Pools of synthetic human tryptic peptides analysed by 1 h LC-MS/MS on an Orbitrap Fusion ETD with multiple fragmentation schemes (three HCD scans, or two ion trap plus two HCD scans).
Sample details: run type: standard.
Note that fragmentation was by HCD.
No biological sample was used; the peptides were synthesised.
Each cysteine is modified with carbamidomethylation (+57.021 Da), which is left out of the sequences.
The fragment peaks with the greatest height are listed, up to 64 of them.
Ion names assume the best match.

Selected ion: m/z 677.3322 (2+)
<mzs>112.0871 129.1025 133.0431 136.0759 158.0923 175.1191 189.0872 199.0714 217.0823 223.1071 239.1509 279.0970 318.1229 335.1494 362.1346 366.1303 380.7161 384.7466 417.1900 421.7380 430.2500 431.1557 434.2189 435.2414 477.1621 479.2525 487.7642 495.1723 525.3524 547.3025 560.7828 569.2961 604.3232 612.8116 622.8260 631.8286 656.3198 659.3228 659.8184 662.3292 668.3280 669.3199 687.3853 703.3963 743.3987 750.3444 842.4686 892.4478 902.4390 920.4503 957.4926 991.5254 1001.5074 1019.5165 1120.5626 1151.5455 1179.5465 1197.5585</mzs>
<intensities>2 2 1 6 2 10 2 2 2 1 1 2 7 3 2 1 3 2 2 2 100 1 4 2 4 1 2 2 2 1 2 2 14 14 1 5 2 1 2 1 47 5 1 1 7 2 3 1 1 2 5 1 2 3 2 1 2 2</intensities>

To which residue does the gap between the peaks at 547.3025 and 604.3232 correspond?
Gap 57.0207: glycine (G), residue mass 57.0215.

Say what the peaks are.
430.2500 → y7^2
668.3280 → prec-H2O^2
604.3232 → y5
612.8116 → y10^2
175.1191 → y1
743.3987 → y6-NH3
318.1229 → y2-NH3
136.0759 → immonium Y
957.4926 → y8-NH3
434.2189 → y3
477.1621 → b4-H2O
842.4686 → y7-NH3
1019.5165 → b9
380.7161 → y6^2
335.1494 → y2
487.7642 → y8^2
1179.5465 → b10
217.0823 → b2
920.4503 → b8
158.0923 → y1-NH3
750.3444 → b6
362.1346 → b3-H2O
421.7380 → y7-NH3^2
417.1900 → y3-NH3
189.0872 → a2
1001.5074 → b9-H2O
1120.5626 → y9-NH3
495.1723 → b4
279.0970 → internal YD
199.0714 → b2-H2O
112.0871 → immonium R-NH3
560.7828 → y9-NH3^2
569.2961 → y9^2
547.3025 → y4
133.0431 → immonium C(cam)
991.5254 → a9
902.4390 → b8-H2O
479.2525 → y8-NH3^2
366.1303 → internal SYD
1151.5455 → a10
892.4478 → a8

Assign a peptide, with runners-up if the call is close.
* ESYDVRGIVCR (0.99)